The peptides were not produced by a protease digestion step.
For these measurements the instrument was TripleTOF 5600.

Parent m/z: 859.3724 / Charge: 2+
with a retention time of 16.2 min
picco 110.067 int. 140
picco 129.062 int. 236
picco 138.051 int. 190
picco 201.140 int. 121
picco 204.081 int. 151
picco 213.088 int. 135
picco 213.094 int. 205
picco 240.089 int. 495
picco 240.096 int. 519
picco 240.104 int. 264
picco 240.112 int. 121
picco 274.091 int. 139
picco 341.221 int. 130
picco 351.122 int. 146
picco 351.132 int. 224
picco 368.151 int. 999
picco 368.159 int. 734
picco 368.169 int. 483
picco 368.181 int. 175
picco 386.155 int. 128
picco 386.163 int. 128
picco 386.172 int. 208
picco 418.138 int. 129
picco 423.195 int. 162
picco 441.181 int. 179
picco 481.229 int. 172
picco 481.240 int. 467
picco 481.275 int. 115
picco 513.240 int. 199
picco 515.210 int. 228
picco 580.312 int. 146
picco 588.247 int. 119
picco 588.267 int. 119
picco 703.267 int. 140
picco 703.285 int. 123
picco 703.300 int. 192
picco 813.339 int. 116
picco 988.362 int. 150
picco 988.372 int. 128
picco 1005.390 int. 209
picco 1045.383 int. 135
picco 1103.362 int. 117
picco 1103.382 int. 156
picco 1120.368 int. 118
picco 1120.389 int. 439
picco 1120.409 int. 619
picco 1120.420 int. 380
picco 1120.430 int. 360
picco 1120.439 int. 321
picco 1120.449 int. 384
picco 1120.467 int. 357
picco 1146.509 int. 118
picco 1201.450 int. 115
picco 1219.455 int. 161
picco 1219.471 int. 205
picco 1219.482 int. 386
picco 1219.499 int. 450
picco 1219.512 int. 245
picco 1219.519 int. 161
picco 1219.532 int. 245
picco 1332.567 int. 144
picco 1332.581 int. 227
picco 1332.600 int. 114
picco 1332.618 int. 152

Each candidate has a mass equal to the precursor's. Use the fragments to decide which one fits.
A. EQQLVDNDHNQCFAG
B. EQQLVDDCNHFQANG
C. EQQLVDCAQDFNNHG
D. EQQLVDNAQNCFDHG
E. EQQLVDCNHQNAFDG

Candidate C.

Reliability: secure
Annotated peaks: 213.09 = y2; 240.10 = b2-18; 341.22 = internal QLV; 368.16 = b3-18; 386.16 = b3; 418.14 = internal DCAQ; 441.18 = y4; 481.24 = b4-18; 580.31 = b5-18; 588.25 = y5; 703.29 = y6; 813.34 = y7-18; 988.36 = y9-17; 1005.39 = y9; 1103.38 = y10-17; 1120.41 = y10; 1201.45 = y11-18; 1219.48 = y11; 1332.57 = y12